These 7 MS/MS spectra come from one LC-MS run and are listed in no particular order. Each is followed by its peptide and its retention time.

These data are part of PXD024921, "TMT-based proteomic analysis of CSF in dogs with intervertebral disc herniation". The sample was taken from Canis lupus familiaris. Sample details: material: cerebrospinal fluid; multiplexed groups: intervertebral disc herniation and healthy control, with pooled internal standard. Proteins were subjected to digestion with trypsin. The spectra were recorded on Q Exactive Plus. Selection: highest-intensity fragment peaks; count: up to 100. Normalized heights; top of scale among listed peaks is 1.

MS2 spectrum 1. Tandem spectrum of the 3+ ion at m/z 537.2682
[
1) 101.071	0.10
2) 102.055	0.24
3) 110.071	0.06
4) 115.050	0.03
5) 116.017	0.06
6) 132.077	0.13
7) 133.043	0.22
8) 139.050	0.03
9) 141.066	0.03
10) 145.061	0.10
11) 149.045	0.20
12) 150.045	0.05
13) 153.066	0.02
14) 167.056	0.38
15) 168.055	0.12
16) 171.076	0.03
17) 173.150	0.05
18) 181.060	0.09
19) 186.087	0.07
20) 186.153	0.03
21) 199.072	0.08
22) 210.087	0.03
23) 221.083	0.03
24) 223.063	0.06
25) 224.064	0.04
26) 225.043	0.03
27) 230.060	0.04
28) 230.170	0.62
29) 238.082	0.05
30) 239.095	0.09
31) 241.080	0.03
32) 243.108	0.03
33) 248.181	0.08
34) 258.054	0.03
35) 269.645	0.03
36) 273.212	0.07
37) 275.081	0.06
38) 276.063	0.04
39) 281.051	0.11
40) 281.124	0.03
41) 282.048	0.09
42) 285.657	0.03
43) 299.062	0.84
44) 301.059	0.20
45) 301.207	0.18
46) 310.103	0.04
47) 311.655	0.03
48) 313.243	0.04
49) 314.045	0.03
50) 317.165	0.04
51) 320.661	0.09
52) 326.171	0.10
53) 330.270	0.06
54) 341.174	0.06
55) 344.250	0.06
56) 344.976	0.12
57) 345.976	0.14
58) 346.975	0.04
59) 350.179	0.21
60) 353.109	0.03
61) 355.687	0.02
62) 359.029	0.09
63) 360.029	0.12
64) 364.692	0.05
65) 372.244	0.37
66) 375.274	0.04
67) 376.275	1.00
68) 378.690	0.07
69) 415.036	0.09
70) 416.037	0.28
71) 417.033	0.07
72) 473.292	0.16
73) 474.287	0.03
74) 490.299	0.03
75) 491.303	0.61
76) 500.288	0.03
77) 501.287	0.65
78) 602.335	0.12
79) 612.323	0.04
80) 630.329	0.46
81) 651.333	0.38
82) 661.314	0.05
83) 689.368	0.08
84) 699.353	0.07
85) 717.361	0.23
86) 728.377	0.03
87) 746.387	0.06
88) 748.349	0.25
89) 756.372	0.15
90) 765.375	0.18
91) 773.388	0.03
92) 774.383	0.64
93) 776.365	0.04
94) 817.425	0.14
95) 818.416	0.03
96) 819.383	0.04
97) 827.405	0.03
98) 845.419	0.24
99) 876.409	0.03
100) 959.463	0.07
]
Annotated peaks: 376.275 (y1 +K(+229.16)) | 491.303 (y2 +D) | 651.333 (y3 +C(+57.02)) | 326.171 (y3^2) | 765.375 (y4 +N) | 301.207 (b1 +(+229.16)-A) | 372.244 (b2 +A) | 501.287 (b3 +E) | 630.329 (b4 +E) | 717.361 (b5 +S) | 774.383 (b6 +G) | 845.419 (b7 +A) | 959.463 (b8 +N) | 317.165 (y3-H2O^2) | 748.349 (y4-NH3) | 819.383 (y5-NH3) | 876.409 (y6-NH3) | 612.323 (b4-H2O) | 699.353 (b5-H2O) | 756.372 (b6-H2O) | 827.405 (b7-H2O) | 273.212 (a1) | 344.250 (a2) | 473.292 (a3) | 602.335 (a4) | 689.368 (a5) | 746.387 (a6) | 817.425 (a7) | 145.061 (internal-SG) | 186.087 (internal-AN) | 243.108 (internal-GAN) | 275.081 (internal-NC(+57.02)) | 276.063 (internal-C(+57.02)D) | 102.055 (immonium E) | 133.043 (immonium C(cam)) | 230.170 (tag ion)
Putative IDs:
#1 (+229.16)-AAEESGANC(+57.02)DK(+229.16): confident
Recorded at 42.2 min

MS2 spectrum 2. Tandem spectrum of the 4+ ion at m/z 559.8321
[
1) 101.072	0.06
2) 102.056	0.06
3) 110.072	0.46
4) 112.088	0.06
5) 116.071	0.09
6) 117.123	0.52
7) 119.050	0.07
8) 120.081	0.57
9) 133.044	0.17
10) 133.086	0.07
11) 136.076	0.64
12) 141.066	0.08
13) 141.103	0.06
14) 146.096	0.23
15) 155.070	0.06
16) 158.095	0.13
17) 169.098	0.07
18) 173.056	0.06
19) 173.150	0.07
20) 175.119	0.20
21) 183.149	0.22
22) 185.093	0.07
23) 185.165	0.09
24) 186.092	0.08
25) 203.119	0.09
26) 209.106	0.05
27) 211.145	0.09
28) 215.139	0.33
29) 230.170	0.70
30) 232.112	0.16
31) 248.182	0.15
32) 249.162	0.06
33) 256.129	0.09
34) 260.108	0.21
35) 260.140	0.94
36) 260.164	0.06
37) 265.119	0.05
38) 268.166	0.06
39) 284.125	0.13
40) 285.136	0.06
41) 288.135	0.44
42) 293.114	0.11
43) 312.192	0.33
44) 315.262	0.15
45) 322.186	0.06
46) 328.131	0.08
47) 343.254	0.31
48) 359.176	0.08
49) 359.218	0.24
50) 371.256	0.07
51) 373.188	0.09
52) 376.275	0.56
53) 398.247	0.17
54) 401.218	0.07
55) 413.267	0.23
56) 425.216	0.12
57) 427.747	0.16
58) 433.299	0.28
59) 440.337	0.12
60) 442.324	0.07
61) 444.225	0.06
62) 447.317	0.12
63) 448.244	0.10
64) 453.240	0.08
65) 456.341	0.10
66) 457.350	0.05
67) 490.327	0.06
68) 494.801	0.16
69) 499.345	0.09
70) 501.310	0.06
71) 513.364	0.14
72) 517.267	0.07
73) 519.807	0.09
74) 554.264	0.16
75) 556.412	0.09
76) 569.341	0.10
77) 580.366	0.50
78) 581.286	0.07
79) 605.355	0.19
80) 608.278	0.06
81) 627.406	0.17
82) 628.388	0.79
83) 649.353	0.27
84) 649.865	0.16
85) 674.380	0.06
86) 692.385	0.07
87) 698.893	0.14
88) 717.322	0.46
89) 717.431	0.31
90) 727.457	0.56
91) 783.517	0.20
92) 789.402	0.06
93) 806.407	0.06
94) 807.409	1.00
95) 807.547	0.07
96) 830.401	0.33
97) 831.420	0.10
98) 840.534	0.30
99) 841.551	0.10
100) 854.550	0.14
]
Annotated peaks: 376.275 (y1 +K(+229.16)) | 433.299 (y2 +G) | 580.366 (y3 +F) | 717.431 (y4 +H) | 359.218 (y4^2) | 427.747 (y5^2 +H) | 519.807 (y7^2 +LA) | 569.341 (y8^2 +V) | 649.353 (y9^2 +C(+57.02)) | 698.893 (y10^2 +V) | 343.254 (b1 +(+229.16)-L) | 456.341 (b2 +L) | 513.364 (b3 +G) | 628.388 (b4 +N(+0.98)) | 727.457 (b5 +V) | 840.534 (b6 +L) | 315.262 (a1) | 322.186 (internal-LAH) | 359.176 (internal-VC(+57.02)V) | 444.225 (internal-C(+57.02)VLA) | 110.072 (immonium H) | 120.081 (immonium F) | 133.044 (immonium C(cam)) | 230.170 (tag ion)
Putative IDs:
#1 (+229.16)-LLGN(+0.98)VLVC(+57.02)VLAHHFGK(+229.16): confident
Recorded at 104.7 min

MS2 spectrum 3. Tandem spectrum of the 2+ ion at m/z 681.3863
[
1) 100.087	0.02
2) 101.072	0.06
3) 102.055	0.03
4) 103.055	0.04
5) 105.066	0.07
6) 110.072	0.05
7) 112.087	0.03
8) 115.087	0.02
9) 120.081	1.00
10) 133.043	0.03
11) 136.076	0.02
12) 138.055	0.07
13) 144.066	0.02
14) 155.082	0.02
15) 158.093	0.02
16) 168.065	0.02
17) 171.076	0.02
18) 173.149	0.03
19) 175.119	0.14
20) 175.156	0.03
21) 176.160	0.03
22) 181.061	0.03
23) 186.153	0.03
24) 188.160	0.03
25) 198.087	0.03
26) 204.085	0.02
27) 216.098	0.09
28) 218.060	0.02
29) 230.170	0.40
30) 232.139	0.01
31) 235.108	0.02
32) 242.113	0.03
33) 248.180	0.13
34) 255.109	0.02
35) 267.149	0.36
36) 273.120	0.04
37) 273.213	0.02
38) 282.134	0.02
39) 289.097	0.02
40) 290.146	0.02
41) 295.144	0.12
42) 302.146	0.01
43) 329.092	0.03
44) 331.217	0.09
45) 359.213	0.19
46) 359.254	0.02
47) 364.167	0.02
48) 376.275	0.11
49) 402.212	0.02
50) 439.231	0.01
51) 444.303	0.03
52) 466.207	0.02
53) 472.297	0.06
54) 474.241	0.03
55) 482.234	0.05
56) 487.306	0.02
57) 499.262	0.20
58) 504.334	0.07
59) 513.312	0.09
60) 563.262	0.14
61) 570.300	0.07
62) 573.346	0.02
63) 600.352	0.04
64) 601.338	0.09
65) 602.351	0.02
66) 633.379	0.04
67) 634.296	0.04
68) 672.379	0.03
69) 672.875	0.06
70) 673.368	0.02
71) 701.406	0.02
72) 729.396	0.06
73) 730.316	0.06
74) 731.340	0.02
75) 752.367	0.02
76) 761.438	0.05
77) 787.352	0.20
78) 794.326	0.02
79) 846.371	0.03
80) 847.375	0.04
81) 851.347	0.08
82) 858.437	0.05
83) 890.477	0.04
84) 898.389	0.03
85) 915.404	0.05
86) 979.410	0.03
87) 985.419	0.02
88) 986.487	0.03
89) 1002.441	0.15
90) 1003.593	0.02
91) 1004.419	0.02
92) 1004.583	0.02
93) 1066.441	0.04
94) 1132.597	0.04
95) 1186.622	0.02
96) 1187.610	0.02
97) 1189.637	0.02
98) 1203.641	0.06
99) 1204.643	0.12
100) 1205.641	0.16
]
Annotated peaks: 376.275 (y1 +K(+229.16)) | 504.334 (y2 +Q) | 633.379 (y3 +E) | 761.438 (y4 +Q) | 890.477 (y5 +E) | 359.213 (b1 +(+229.16)-E) | 472.297 (b2 +L) | 601.338 (b3 +E) | 729.396 (b4 +Q) | 858.437 (b5 +E) | 487.306 (y2-NH3) | 331.217 (a1) | 444.303 (a2) | 573.346 (a3) | 701.406 (a4) | 672.379 (precursor-H2O^2) | 672.875 (precursor-NH3^2) | 101.072 (immonium Q) | 102.055 (immonium E) | 230.170 (tag ion)
Putative IDs:
#1 (+229.16)-ELEQEQK(+229.16): confident
Recorded at 50.1 min

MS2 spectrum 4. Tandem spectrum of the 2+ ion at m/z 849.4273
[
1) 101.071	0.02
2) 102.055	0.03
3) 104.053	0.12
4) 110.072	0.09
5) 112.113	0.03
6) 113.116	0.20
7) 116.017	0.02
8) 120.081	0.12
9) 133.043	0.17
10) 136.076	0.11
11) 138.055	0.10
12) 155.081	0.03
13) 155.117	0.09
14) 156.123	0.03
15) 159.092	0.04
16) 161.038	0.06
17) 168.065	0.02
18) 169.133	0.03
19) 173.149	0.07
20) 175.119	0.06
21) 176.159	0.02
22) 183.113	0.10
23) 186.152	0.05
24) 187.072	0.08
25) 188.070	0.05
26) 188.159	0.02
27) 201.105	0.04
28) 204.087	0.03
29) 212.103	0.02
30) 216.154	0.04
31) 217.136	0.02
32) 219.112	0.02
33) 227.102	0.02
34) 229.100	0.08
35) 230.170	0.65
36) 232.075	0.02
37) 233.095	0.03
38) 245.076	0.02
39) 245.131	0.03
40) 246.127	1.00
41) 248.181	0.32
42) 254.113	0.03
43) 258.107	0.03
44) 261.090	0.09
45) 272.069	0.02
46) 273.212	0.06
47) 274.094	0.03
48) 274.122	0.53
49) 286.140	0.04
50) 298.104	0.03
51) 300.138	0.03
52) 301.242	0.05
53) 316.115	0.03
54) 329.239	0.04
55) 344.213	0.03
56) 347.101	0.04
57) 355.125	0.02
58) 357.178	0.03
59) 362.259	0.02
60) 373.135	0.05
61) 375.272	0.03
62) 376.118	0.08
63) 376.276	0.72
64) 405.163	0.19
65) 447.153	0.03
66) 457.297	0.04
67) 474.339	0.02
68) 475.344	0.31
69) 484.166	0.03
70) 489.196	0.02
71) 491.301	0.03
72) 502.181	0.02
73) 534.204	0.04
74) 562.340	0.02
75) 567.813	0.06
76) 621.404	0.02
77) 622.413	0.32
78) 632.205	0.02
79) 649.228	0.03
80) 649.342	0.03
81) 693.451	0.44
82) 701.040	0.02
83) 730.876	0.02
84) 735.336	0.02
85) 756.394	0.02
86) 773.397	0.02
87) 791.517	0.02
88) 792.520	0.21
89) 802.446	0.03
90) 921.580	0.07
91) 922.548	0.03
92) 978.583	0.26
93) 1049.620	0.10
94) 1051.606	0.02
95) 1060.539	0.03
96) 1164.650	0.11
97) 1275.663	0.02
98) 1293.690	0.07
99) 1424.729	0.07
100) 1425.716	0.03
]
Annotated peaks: 376.276 (y1 +K(+229.16)) | 475.344 (y2 +V) | 622.413 (y3 +F) | 693.451 (y4 +A) | 792.520 (y5 +V) | 978.583 (y7 +GE) | 1049.620 (y8 +A) | 1164.650 (y9 +D) | 1293.690 (y10 +E) | 1424.729 (y11 +M) | 274.122 (b2 +C(+57.02)L) | 405.163 (b3 +M) | 534.204 (b4 +E) | 649.228 (b5 +D) | 133.043 (a1) | 246.127 (a2) | 187.072 (internal-DA) | 217.136 (internal-LM-CO) | 219.112 (internal-AF) | 233.095 (internal-ME-CO) | 245.076 (internal-ED) | 245.131 (internal-LM) | 258.107 (internal-AGE) | 261.090 (internal-ME) | 286.140 (internal-GEV) | 298.104 (internal-EDA-H2O) | 316.115 (internal-EDA) | 357.178 (internal-AGEV) | 373.135 (internal-EDAG) | 376.118 (internal-MED) | 447.153 (internal-MEDA) | 102.055 (immonium E) | 104.053 (immonium M) | 120.081 (immonium F) | 230.170 (tag ion)
Putative IDs:
#1 C(+57.02)LMEDAGEVAFVK(+229.16): confident
Recorded at 80.8 min

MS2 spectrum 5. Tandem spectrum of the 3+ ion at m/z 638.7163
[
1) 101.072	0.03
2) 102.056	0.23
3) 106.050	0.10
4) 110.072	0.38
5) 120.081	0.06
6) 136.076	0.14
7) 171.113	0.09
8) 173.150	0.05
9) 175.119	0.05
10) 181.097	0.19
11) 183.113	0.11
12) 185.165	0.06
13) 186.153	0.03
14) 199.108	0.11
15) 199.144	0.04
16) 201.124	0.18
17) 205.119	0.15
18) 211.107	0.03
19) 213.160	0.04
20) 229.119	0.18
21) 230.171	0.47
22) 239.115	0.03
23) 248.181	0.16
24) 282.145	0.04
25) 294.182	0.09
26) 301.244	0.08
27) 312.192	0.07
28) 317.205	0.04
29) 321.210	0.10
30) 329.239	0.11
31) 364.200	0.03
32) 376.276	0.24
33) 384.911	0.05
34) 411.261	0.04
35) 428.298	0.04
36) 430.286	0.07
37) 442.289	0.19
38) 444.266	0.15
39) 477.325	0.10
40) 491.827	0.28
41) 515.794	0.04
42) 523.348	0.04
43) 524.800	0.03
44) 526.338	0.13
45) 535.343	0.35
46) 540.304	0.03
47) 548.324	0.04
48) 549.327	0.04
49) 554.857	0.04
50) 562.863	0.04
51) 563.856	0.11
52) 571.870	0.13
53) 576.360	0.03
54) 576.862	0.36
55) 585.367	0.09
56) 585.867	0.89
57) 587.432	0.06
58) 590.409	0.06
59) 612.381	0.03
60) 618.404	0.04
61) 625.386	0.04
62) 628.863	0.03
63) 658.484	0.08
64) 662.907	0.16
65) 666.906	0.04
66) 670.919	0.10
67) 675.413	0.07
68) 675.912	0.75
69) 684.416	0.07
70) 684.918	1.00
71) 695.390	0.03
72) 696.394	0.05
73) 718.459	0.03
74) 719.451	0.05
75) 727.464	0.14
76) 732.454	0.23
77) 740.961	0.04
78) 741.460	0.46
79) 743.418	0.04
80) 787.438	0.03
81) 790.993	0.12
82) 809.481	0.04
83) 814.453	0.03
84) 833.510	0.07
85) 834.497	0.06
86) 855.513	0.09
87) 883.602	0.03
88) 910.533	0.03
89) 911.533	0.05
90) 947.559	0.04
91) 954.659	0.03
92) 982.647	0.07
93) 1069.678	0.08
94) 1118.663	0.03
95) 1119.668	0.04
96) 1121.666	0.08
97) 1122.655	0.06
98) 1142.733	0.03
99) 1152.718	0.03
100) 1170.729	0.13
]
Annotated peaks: 106.050 (y1 +S) | 205.119 (y2 +V) | 587.432 (b1 +(+229.16)-K(+229.16)) | 442.289 (b4^2 +APQ) | 982.647 (b5 +V) | 491.827 (b5^2) | 1069.678 (b6 +S) | 535.343 (b6^2) | 1170.729 (b7 +T) | 585.867 (b7^2) | 684.918 (b9^2 +PT) | 741.460 (b10^2 +L) | 790.993 (b11^2 +V) | 855.513 (b12^2 +E) | 526.338 (b6-H2O^2) | 1152.718 (b7-H2O) | 576.862 (b7-H2O^2) | 625.386 (b8-H2O^2) | 675.912 (b9-H2O^2) | 732.454 (b10-H2O^2) | 1142.733 (a7) | 171.113 (internal-TP-CO) | 181.097 (internal-TP-H2O) | 185.165 (internal-LV-CO) | 199.108 (internal-TP) | 201.124 (internal-VE-CO) | 211.107 (internal-VE-H2O) | 213.160 (internal-LV) | 229.119 (internal-VE) | 294.182 (internal-PTL-H2O) | 312.192 (internal-PTL) | 411.261 (internal-PTLV) | 540.304 (internal-PTLVE) | 101.072 (immonium Q) | 102.056 (immonium E) | 230.171 (tag ion)
Putative IDs:
#1 (+229.16)-K(+229.16)APQVSTPTLVEVS: confident
Recorded at 72.5 min

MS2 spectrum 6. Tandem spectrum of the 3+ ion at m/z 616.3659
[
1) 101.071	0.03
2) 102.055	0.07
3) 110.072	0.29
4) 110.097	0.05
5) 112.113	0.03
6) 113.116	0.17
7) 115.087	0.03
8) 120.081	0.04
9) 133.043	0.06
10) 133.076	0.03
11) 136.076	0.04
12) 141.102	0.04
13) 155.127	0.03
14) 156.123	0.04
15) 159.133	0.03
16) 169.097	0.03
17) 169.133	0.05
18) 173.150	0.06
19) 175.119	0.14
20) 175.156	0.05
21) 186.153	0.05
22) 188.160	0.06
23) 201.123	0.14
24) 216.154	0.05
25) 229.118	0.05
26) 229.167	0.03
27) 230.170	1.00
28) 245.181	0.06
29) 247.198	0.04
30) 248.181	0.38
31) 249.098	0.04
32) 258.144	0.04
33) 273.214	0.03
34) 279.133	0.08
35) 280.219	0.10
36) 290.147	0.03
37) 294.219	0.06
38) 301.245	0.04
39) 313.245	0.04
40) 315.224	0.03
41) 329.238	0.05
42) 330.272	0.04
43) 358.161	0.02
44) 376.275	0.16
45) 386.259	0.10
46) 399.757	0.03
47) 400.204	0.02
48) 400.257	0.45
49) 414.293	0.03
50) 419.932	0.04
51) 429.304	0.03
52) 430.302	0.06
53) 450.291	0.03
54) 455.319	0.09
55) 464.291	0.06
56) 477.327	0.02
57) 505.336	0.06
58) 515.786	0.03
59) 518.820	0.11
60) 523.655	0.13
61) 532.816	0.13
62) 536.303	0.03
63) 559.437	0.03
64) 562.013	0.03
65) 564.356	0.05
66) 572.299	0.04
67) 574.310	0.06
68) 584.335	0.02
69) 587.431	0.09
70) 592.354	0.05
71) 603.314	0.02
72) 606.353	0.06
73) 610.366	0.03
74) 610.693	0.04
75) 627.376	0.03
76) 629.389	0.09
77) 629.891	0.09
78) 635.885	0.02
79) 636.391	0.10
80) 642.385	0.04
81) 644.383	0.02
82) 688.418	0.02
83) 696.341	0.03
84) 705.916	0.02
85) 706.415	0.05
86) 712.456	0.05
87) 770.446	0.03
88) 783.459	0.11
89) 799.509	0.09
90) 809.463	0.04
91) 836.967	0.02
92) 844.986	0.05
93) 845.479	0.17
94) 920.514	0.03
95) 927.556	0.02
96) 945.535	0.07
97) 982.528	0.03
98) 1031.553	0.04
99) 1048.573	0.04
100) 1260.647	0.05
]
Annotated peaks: 279.133 (y2 +PY) | 636.391 (y3 +K(+229.16)) | 783.459 (y4 +F) | 920.514 (y5 +H) | 1048.573 (y6 +Q) | 1260.647 (y8 +PD) | 587.431 (b1 +(+229.16)-K(+229.16)) | 294.219 (b1^2) | 799.509 (b3 +PD) | 400.257 (b3^2) | 927.556 (b4 +Q) | 464.291 (b4^2) | 532.816 (b5^2 +H) | 606.353 (b6^2 +F) | 1031.553 (y6-NH3) | 559.437 (a1) | 610.366 (precursor-H2O^3) | 610.693 (precursor-NH3^3) | 770.446 (internal-QHFK(+229.16)) | 982.528 (internal-PDQHFK(+229.16)) | 101.071 (immonium Q) | 110.072 (immonium H) | 120.081 (immonium F) | 136.076 (immonium Y) | 230.170 (tag ion)
Putative IDs:
#1 (+229.16)-K(+229.16)PDQHFK(+229.16)PY: confident
Recorded at 55.0 min

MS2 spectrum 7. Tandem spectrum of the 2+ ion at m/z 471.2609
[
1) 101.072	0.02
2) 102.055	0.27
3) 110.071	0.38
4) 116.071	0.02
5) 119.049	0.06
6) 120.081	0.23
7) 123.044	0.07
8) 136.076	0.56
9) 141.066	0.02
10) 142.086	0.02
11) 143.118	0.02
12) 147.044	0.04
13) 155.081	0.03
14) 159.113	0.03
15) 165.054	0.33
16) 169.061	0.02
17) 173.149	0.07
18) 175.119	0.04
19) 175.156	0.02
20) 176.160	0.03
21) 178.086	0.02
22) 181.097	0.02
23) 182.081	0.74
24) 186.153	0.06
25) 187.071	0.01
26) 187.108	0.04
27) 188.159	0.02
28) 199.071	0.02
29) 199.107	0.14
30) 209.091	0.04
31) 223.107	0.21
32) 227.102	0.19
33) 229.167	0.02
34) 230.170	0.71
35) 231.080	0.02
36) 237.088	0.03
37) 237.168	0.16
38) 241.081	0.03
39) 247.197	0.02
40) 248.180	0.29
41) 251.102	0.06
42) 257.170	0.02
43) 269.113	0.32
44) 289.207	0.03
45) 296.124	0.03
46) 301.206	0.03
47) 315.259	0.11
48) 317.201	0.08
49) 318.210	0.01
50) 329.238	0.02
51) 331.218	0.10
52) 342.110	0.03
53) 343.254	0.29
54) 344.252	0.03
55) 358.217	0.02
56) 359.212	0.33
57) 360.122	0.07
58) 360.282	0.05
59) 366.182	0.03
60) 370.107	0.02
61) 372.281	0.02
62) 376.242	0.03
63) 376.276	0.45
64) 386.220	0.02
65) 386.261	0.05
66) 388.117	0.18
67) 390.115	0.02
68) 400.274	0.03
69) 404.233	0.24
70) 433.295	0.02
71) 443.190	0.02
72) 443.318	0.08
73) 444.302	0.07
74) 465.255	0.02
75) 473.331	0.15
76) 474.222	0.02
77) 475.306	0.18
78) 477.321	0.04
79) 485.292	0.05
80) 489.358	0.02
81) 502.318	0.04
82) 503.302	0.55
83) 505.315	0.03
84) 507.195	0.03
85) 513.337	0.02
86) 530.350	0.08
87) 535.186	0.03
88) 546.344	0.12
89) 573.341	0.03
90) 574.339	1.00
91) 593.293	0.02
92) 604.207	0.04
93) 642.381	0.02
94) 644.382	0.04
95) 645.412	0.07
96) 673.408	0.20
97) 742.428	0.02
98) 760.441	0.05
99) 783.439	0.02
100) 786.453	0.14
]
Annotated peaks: 182.081 (y1 +Y) | 269.113 (y2 +S) | 317.201 (b1 +(+229.16)-S) | 404.233 (b2 +S) | 503.302 (b3 +V) | 574.339 (b4 +A) | 673.408 (b5 +V) | 760.441 (b6 +S) | 251.102 (y2-H2O) | 386.220 (b2-H2O) | 485.292 (b3-H2O) | 742.428 (b6-H2O) | 289.207 (a1) | 376.242 (a2) | 475.306 (a3) | 546.344 (a4) | 645.412 (a5) | 136.076 (immonium Y) | 230.170 (tag ion)
Putative IDs:
#1 (+229.16)-SSVAVSY: confident
Recorded at 64.9 min